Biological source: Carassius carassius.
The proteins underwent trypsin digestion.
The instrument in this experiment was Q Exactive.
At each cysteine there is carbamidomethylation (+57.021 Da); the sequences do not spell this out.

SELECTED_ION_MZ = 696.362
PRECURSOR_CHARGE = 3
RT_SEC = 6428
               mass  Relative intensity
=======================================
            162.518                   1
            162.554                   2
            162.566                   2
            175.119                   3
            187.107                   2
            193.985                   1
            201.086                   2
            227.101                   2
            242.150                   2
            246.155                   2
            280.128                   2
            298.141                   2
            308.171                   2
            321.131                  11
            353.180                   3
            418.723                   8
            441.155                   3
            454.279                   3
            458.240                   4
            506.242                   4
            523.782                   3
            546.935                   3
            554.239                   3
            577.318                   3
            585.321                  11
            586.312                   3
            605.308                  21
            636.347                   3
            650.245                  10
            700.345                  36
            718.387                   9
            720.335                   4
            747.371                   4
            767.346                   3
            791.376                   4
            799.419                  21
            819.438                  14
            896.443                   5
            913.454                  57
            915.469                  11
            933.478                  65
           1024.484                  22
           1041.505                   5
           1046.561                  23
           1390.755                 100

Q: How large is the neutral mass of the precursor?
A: 2086.064 Da, obtained as 3 × (m/z − 1.00728).

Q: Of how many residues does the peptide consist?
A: Its length is 19 residues.

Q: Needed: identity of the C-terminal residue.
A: Lysine, symbol K.

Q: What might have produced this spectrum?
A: [-17.0265]-QSVLGHLTNIQNVDMGHLK, very strong

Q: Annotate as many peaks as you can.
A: 933.478: b9; 913.454: y8; 700.345: y6; 1046.561: b10; 1024.484: y9-NH3; 799.419: y7; 605.308: b6; 819.438: b8; 585.321: y5; 915.469: b9-H2O; 718.387: b7; 896.443: y8-NH3; 1041.505: y9; 458.240: b9-H2O^2+; 454.279: y4; 441.155: int DMGH; 523.782: b10^2+; 242.150: int IQ; 308.171: int LGH; 280.128: b3-H2O; 187.107: int SV; 298.141: b3

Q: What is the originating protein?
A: Complexin-3-like (LOC113061369, A0A6P6LNU4, Carassius auratus), residues 118 to 136 (shared; other genes: 1).

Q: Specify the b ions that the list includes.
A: b3, b6, b7, b8, b9 and b10.

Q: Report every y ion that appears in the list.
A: y4, y5, y6, y7, y8 and y9.